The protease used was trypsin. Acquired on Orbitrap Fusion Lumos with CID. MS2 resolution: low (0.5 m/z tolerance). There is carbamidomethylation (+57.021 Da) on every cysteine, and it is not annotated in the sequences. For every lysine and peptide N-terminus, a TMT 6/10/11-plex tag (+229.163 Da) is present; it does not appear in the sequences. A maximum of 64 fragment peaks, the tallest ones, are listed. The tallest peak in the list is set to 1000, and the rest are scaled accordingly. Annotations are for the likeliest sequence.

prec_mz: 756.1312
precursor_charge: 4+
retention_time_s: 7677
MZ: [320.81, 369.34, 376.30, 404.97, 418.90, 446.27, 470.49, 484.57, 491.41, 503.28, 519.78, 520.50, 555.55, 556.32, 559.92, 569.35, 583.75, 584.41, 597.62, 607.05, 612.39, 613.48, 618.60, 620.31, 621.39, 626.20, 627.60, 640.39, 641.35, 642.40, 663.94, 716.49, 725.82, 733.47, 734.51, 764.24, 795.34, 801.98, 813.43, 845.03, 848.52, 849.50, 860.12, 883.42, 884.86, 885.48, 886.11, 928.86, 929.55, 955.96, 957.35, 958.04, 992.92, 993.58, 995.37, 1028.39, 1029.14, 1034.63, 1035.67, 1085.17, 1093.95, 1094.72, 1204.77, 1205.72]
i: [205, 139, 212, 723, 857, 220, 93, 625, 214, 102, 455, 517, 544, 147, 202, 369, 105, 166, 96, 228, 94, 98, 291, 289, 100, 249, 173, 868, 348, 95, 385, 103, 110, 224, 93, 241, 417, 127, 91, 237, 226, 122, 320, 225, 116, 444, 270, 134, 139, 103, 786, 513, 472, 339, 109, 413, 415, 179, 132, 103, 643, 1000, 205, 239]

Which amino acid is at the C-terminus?
Lysine (K)

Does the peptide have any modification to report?
No reportable modification.

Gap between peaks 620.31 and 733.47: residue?
Spacing 113.16 -> leucine or isoleucine (L/I), residue mass 113.08.

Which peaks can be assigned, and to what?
[(376.30, "y1+"), (491.41, "y2+"), (620.31, "y3+"), (733.47, "y4+"), (848.52, "y5+"), (1034.63, "y6+"), (1204.77, "y8+"), (884.86, "y13++"), (957.35, "y15++"), (992.92, "y16++"), (1028.39, "y17++"), (1093.95, "y18++"), (446.27, "b2+"), (503.28, "b3+"), (640.39, "b4+"), (320.81, "b4++"), (369.34, "b5++"), (418.90, "b6++"), (484.57, "b7++"), (519.78, "b8++"), (555.55, "b9++"), (583.75, "b10++"), (627.60, "b11++"), (716.49, "y4-NH3+"), (928.86, "y14++ or b17-H2O++"), (621.39, "y3+ M+1"), (641.35, "b4+ M+1"), (734.51, "y4+ M+1"), (849.50, "y5+ M+1"), (1035.67, "y6+ M+1")]

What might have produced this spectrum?
TDGHPVMAAGSPCGHIGLWDLEDK
ID confidence: firm, 99%

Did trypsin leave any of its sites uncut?
Missed sites: 0.

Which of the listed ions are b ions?
b2, b3, b4, b5, b6, b7, b8, b9, b10 and b11.